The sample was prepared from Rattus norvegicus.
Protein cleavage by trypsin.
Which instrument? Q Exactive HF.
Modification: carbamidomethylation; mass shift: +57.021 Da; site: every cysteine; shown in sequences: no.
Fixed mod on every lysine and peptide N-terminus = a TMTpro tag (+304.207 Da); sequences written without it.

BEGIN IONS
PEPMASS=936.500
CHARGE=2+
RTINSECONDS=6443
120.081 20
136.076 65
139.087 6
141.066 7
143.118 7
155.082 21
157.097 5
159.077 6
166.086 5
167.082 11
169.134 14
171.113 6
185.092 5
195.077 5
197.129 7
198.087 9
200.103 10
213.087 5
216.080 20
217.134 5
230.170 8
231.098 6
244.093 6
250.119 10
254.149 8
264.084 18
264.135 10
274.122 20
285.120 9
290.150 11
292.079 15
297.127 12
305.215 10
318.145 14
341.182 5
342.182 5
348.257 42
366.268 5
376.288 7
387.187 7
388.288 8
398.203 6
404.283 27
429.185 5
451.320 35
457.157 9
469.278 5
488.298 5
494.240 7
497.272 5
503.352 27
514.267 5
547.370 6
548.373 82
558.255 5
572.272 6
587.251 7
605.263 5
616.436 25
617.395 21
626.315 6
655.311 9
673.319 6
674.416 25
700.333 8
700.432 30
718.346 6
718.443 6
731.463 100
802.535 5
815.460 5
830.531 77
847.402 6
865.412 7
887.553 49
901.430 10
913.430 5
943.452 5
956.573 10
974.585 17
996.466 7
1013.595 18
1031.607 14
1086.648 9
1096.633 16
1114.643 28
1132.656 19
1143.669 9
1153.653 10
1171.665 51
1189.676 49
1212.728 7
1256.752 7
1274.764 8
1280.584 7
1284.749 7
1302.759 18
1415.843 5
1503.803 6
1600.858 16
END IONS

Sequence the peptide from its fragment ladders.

From precursor m/z 936.500 and charge 2+, the neutral mass comes to 1870.985 Da.

y series from the C-terminal end, starting value H2O + H+ (19.018):
y1 166.086: +147.068 = F
y2 297.127: +131.041 = M
y3 457.157: +160.030 = C(+57.02)
Gap from the last y ion to MH+: 1414.84 = an unresolved gap

The b series goes from the N-terminus, and its starting value is a proton (1.007):
b1 404.283: +403.276 = V with the terminal +304.21
b2 503.352: +99.069 = V
b3 616.436: +113.084 = L/I
b4 731.463: +115.027 = D
b5 830.531: +99.068 = V
b6 887.553: +57.022 = G
b7 974.585: +87.032 = S
b8 1031.607: +57.022 = G
b9 1132.656: +101.049 = T
b10 1189.676: +57.020 = G
b11 1302.759: +113.083 = L/I
b12 1415.843: +113.084 = L/I
What remains between the final b ion and the whole peptide (MH+, less water)? 438.14 = an unresolved gap

The spectrum matches VVLDVGSGTGILCMF, whose calculated mass is 1870.986 Da. The ladders do not distinguish L from I.

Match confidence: high
Marked peaks:
y1	166.09
y2	297.13
y3	457.16
b1	404.28
b2	503.35
b3	616.44
b4	731.46
b5	830.53
b6	887.55
b7	974.59
b8	1031.61
b9	1132.66
b10	1189.68
b11	1302.76
b12	1415.84
b7-H2O	956.57
b8-H2O	1013.60
b9-H2O	1114.64
b10-H2O	1171.67
b11-H2O	1284.75
a1	376.29
a5	802.54
a11	1274.76
internal GT-H2O	141.07
internal GI-CO	143.12
internal VG	157.10
internal GT	159.08
internal GI	171.11
internal CM-CO	264.08
internal LC	274.12
internal CM	292.08
immonium F	120.08
whole tag	305.22